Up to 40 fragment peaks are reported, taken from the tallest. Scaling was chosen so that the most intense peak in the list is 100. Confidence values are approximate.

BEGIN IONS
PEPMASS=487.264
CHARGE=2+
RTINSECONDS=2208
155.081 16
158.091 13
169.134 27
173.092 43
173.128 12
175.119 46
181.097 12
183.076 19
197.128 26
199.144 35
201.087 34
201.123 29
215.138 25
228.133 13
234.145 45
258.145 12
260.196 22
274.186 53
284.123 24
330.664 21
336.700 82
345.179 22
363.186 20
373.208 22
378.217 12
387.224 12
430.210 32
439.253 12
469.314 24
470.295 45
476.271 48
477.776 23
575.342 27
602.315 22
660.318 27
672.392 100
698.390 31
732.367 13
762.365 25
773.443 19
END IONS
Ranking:
1. EATPVIESK, probability 0.99
Mods: none
Chemical formula: C42H72N10O16
Calculated monoisotopic mass: 972.5128 Da
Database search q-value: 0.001
Taxon: Aquifex aeolicus
Measured neutral mass: 972.513 Da
Marked peaks:
ion	m/z
y6	672.39
y6^2	336.70
y4	476.27
y2	234.15
a2	173.09
b2	201.09
int(PV-28)	169.13
y5	575.34
int(PV)	197.13
b3-18	284.12
y3-18	345.18
y3	363.19
y7	773.44
b2-18	183.08
y7-18^2	378.22
int(PVIE)	439.25
y7^2	387.22

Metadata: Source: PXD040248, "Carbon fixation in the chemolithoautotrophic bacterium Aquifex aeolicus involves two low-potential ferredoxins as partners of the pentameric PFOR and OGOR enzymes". Sampled organism(s): Aquifex aeolicus. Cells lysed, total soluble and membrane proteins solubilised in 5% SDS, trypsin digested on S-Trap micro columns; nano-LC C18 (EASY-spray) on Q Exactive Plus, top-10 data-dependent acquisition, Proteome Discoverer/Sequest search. Digested with trypsin. The peptide ions were fragmented by HCD.